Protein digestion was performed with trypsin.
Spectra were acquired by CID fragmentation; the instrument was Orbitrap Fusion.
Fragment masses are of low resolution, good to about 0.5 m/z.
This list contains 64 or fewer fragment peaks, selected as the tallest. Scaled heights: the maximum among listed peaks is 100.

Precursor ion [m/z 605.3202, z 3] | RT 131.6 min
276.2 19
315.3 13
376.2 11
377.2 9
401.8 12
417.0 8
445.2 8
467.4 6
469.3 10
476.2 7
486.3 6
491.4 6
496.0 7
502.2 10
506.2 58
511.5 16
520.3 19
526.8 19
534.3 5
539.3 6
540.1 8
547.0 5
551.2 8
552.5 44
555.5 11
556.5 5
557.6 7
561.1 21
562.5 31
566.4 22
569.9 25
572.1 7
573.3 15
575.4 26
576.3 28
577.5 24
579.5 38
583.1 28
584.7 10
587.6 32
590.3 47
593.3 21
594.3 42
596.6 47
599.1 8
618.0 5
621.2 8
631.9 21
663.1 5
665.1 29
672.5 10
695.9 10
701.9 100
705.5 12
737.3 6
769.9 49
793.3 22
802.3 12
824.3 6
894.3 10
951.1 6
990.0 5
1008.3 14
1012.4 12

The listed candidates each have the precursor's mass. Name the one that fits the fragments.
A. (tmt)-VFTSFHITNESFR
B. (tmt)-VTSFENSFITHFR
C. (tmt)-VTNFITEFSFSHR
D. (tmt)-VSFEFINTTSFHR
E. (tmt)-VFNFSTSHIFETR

(tmt)-VFNFSTSHIFETR, choice E.

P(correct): 0.99
Fragment annotation: 276.2 y2 +TR | 552.5 y4 +FE | 665.1 y5 +I | 802.3 y6 +H | 401.8 y6^2 | 445.2 y7^2 +S | 539.3 y9^2 +ST | 476.2 b2 +(tmt)-VF | 590.3 b3 +N | 737.3 b4 +F | 824.3 b5 +S | 1012.4 b7 +TS | 575.4 b8^2 +H | 631.9 b9^2 +I | 705.5 b10^2 +F | 769.9 b11^2 +E | 534.3 y4-H2O | 573.3 b3-NH3 | 566.4 b8-H2O^2 | 562.5 a3